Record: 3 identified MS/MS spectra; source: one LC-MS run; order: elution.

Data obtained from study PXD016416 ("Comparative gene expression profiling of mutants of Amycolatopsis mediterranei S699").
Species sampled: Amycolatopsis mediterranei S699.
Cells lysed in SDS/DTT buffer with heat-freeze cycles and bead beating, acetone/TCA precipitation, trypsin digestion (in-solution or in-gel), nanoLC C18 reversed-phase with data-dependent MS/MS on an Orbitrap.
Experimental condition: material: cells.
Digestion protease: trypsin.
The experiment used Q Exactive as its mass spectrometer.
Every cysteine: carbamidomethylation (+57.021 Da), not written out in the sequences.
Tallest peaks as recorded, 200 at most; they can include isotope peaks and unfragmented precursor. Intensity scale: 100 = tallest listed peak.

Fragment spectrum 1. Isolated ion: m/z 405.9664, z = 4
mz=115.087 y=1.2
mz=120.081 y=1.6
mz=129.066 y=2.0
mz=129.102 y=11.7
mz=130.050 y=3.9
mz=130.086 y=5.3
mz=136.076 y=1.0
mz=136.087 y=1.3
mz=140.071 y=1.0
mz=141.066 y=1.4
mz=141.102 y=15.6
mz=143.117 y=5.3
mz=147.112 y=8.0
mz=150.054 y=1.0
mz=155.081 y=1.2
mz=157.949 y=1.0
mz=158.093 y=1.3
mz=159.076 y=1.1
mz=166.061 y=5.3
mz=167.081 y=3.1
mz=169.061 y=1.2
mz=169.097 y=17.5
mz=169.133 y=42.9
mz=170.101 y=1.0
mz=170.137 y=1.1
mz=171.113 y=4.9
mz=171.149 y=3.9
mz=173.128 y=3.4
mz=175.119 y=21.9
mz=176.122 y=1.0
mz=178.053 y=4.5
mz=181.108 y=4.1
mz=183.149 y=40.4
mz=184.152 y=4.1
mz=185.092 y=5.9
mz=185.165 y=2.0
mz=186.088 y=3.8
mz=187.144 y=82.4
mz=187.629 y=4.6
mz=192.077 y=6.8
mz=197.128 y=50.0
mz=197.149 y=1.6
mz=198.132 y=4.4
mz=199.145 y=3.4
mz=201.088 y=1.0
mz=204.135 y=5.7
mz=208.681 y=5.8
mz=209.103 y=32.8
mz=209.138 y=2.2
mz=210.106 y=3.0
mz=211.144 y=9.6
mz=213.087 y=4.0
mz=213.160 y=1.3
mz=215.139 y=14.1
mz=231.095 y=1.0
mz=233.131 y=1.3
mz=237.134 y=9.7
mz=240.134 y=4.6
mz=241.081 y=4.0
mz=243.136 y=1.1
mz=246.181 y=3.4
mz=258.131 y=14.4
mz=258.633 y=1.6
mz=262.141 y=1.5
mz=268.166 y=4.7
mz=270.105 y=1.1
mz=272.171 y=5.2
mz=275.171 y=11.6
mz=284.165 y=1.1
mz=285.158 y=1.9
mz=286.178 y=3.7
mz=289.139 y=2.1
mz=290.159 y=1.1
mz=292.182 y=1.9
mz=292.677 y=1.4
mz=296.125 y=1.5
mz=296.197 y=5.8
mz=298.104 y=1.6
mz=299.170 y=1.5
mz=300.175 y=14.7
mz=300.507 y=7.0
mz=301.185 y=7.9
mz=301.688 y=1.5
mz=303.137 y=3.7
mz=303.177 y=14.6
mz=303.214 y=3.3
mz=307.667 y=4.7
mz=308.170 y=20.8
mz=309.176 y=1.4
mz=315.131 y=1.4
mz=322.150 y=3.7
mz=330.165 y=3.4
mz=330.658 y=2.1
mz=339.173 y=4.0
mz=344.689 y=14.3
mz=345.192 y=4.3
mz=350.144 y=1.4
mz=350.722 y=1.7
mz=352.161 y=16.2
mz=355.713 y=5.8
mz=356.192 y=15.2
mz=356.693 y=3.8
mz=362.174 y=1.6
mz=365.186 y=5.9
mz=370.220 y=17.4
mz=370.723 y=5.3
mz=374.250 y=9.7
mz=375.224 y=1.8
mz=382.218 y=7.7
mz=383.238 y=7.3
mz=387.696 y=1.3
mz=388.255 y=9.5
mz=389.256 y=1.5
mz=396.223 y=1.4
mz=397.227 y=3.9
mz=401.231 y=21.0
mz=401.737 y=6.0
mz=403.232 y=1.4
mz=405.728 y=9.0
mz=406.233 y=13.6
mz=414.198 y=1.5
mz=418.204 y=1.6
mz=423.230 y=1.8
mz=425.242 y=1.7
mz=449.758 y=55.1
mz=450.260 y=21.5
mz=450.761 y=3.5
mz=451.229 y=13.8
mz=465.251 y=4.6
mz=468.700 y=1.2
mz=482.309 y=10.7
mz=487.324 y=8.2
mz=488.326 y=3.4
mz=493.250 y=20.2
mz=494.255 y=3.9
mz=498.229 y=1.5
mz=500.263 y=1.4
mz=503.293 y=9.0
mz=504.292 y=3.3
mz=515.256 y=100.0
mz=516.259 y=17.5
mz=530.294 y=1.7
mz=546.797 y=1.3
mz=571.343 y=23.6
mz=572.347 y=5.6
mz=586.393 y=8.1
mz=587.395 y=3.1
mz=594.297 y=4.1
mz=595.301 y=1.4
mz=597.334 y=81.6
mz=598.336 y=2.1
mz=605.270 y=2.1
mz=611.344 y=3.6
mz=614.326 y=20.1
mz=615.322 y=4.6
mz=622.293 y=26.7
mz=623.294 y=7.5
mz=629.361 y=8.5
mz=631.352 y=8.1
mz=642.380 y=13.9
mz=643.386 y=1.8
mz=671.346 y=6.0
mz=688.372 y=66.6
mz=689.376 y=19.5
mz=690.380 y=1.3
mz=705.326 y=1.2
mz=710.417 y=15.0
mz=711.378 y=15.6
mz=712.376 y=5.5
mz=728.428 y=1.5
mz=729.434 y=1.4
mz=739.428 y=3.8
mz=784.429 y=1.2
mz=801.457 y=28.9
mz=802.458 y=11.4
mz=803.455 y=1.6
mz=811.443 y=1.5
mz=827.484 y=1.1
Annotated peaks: 175.119 y1 +R, 303.214 y2 +K, 374.250 y3 +A, 187.629 y3^2, 503.293 y4 +E, 631.352 y5 +Q, 688.372 y6 +G, 344.689 y6^2, 801.457 y7 +L, 401.231 y7^2, 449.758 y8^2 +P, 300.175 y8^3, 209.103 b2 +AH, 308.170 b3 +V, 493.250 b5 +GQ, 622.293 b6 +E, 362.174 b7^2 +T, 158.093 y1-NH3, 614.326 y5-NH3, 307.667 y5-NH3^2, 671.346 y6-NH3, 784.429 y7-NH3, 290.159 b3-H2O, 605.270 b6-NH3, 303.137 b6-NH3^2, 705.326 b7-H2O, 181.108 a2, 594.297 a6, 268.166 internal PLG, 285.158 internal VGQ, 299.170 internal LGQ, 315.131 internal GQE, 396.223 internal PLGQ, 414.198 internal VGQE, 176.122 y1 M+1, 210.106 b2 M+1, 300.507 y8^3 M+1, 309.176 b3 M+1, 345.192 y6^2 M+1, 450.260 y8^2 M+1, 450.761 y8^2 M+2, 494.255 b5 M+1, 504.292 y4 M+1, 595.301 a6 M+1, 623.294 b6 M+1, 689.376 y6 M+1, 690.380 y6 M+2, 802.458 y7 M+1, 803.455 y7 M+2
Best candidate: AHVGQETPLGQEAKR
Certainty: secure, 99%
From protein: Adenylate kinase (adk, A0A9R0NRA5)
Likely also present: APAPVIDK, 2+, precursor 405.74. Ions: 147.112 y1, 169.097 b2, 240.134 b3, 262.141 y2, 375.224 y3, 571.343 y5, 642.380 y6, 739.428 y7

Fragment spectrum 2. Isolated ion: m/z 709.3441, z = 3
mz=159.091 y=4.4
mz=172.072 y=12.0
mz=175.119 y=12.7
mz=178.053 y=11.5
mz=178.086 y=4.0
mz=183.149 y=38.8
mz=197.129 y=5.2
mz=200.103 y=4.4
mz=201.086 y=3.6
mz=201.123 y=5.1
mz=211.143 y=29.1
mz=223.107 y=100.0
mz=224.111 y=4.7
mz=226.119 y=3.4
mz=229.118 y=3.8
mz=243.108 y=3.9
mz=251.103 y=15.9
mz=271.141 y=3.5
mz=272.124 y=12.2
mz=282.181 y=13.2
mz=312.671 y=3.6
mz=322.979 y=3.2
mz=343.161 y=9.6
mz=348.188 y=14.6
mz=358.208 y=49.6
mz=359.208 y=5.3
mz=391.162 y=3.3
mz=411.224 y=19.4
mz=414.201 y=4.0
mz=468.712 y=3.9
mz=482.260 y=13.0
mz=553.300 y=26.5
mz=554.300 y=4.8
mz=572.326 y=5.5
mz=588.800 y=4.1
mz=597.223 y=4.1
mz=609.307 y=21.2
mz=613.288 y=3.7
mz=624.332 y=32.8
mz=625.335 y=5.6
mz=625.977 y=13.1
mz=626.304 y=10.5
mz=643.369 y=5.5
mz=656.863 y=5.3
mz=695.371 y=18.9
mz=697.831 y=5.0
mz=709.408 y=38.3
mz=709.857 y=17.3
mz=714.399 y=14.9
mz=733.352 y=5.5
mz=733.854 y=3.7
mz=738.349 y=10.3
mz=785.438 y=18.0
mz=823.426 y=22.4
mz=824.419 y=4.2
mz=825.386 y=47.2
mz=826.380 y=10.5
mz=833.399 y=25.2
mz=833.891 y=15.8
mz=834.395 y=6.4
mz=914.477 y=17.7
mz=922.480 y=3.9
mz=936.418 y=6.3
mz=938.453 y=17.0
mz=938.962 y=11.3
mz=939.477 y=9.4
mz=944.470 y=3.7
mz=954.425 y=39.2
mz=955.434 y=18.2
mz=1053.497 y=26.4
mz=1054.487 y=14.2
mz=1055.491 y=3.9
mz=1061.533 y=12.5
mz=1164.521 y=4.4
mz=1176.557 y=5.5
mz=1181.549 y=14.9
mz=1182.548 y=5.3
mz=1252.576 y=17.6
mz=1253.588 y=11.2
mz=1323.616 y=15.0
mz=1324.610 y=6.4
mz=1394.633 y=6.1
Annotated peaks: 358.208 y4, 609.307 y7 +GGH, 738.349 y8 +E, 825.386 y9 +S, 954.425 y10 +E, 1053.497 y11 +V, 1181.549 y12 +Q, 1252.576 y13 +A, 1323.616 y14 +A, 1394.633 y15 +A, 697.831 y15^2, 733.352 y16^2 +A, 833.399 y18^2 +AE, 938.453 y20^2 +PL, 625.977 y20^3, 251.103 b2 +SY, 936.418 y10-H2O, 468.712 y10-H2O^2, 1164.521 y12-NH3, 223.107 a2, 183.149 internal PL-CO, 200.103 internal AQ, 201.086 internal AE, 201.123 internal VE-CO, 211.143 internal PL, 229.118 internal VE, 271.141 internal AAQ, 272.124 internal AEA, 282.181 internal PLA, 343.161 internal AEAA, 411.224 internal PLAE, 482.260 internal PLAEA, 224.111 a2 M+1, 359.208 y4 M+1, 733.854 y16^2 M+1, 938.962 y20^2 M+1, 955.434 y10 M+1, 1182.548 y12 M+1, 1253.588 y13 M+1, 1324.610 y14 M+1
Best candidate: SYPLAEAAAAQVESEGGHPGGK
Certainty: secure, 99%
From protein: NADPH:quinone reductase and related Zn-dependent oxidoreductase (RAM_08420, A0A9R0NT63)

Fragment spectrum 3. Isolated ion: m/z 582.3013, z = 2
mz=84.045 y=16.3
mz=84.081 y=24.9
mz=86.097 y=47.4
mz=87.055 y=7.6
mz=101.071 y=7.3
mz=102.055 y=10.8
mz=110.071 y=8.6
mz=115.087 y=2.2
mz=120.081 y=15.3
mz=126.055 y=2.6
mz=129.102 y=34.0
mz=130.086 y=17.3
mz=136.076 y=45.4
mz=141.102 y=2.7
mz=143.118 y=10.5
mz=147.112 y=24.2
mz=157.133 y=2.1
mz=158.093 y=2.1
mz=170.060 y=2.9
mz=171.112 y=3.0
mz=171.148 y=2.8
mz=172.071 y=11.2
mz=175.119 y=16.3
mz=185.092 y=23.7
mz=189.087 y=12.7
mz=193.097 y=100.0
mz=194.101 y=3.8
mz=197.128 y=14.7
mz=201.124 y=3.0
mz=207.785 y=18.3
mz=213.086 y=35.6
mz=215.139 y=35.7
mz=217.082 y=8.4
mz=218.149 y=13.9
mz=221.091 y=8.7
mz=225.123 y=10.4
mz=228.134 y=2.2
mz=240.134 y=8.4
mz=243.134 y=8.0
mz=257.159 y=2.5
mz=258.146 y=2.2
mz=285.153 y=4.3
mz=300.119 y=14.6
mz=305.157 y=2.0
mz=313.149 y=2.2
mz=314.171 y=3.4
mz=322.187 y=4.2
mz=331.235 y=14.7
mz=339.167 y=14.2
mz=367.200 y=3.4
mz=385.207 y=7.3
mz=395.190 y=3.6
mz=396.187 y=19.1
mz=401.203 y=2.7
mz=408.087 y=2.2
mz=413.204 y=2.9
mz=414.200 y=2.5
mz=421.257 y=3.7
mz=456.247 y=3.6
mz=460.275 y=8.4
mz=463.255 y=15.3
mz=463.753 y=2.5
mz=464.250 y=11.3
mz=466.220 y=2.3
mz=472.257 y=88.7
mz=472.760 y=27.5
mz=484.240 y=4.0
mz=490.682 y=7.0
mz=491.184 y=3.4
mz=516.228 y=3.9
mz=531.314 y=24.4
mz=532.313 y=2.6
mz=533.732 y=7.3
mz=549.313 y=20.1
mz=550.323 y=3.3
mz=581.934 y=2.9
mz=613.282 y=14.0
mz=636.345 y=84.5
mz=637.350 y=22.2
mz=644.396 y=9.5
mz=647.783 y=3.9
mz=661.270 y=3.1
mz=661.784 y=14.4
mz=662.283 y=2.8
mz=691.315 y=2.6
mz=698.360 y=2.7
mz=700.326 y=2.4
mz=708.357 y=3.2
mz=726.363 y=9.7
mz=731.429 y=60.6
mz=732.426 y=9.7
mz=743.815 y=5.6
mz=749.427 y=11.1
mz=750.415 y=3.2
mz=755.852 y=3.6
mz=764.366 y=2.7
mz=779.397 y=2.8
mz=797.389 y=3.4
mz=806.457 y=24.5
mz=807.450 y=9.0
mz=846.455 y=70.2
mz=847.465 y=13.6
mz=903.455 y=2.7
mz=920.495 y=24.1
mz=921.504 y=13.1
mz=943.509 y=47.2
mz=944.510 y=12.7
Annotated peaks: 147.112 y1 +K, 218.149 y2 +A, 331.235 y3 +L, 460.275 y4 +E, 531.314 y5 +A, 644.396 y6 +L, 731.429 y7 +S, 846.455 y8 +D, 943.509 y9 +P, 472.257 y9^2, 221.091 b2 +GY, 129.102 y1-H2O, 130.086 y1-NH3, 201.124 y2-NH3, 463.255 y9-H2O^2, 193.097 a2, 185.092 internal PD-CO, 213.086 internal PD, 300.119 internal PDS, 314.171 internal LAE, 385.207 internal AELA, 401.203 internal SLAE, 413.204 internal PDSL, 484.240 internal PDSLA, 613.282 internal PDSLAE, 84.045 Imm-E-H2O, 84.081 Imm-K-NH3, 86.097 Imm-L/I, 102.055 Imm-E, 136.076 Imm-Y, 194.101 a2 M+1, 463.753 y9-H2O^2 M+1, 472.760 y9^2 M+1, 532.313 y5 M+1, 732.426 y7 M+1, 847.465 y8 M+1, 944.510 y9 M+1
Best candidate: GYPDSLAELAK
Certainty: secure, 99%
From protein: Gamma-glutamyl-hercynylcysteine sulfoxide hydrolase (egtC, A0A9R0UAC6)
Likely also present: ELNGISGAVFR, 2+, precursor 581.81. Ions: 175.119 y1, 243.134 b2, 322.187 y2, 414.200 b4, 421.257 y3, 549.313 y5, 636.345 y6, 749.427 y7, 920.495 y9